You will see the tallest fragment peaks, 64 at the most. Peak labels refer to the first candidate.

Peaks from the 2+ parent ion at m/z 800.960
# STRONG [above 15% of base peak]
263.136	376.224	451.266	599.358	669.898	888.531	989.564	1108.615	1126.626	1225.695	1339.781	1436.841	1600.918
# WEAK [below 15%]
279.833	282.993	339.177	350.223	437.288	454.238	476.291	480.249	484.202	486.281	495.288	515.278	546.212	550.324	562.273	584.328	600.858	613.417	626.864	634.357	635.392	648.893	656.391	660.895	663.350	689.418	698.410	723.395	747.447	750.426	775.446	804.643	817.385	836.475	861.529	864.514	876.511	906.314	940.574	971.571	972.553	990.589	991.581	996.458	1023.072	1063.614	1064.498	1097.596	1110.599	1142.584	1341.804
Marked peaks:
* 263.136 = y2
* 376.224 = y3
* 451.266 = int ITHV
* 476.291 = b4
* 486.281 = b9-H2O^2+
* 495.288 = b9^2+
* 660.895 = b12-H2O^2+
* 669.898 = b12^2+
* 747.447 = a7
* 775.446 = b7
* 888.531 = b8
* 971.571 = b9-H2O
* 972.553 = b9-NH3
* 989.564 = b9
* 1108.615 = b10-H2O
* 1126.626 = b10
* 1225.695 = b11
* 1600.918 = parent
Assignment: KFSLDALITHVLPF [0.99]
Modified residues: none | Chemical formula: C78H121N17O19 | Calculated mass: 1599.9025 Da | Peptide ends: one end was not made by the enzyme | Residues whose order the peaks leave open: K1-L4, D5-L7, P13-F14

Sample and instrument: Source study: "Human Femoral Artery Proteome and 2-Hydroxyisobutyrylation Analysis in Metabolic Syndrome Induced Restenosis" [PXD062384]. Biological source: Homo sapiens. Enzyme used for proteolysis: trypsin. These spectra were measured on timsTOF Pro. Charge deconvolution was applied to those fragments whose charge was readable.